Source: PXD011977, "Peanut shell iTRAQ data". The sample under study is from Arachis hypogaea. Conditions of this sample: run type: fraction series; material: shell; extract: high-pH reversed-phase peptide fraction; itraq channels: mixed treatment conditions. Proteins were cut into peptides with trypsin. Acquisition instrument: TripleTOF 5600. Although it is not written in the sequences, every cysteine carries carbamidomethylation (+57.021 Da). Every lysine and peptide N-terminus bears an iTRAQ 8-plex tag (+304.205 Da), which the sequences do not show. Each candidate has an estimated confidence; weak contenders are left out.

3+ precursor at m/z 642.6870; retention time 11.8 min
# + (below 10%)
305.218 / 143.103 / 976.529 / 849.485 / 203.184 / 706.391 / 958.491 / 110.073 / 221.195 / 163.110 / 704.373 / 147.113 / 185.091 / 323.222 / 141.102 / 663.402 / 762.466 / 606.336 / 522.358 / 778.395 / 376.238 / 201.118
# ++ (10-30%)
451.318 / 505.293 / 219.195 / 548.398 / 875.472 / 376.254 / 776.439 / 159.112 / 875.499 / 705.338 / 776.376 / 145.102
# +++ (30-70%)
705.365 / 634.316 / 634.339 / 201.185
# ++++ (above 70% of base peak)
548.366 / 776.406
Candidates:
  AEEAAVTTSVDPK (almost certain)
Modifications: only the fixed ones | Elemental formula: C69[13C]14H140N20[15N]2O29 | Error: -9.1 ppm | Neutral mass: 1925.039 Da | Peptide ends: one end was not made by the enzyme | Stretches of unproven order: none
Fragment ions:
376.254,b1
451.318,y1
505.293,b2
548.366,y2
606.336,a3
634.339,b3
663.402,y3
705.365,b4
762.466,y4
776.406,b5
849.485,y5
875.472,b6
976.529,b7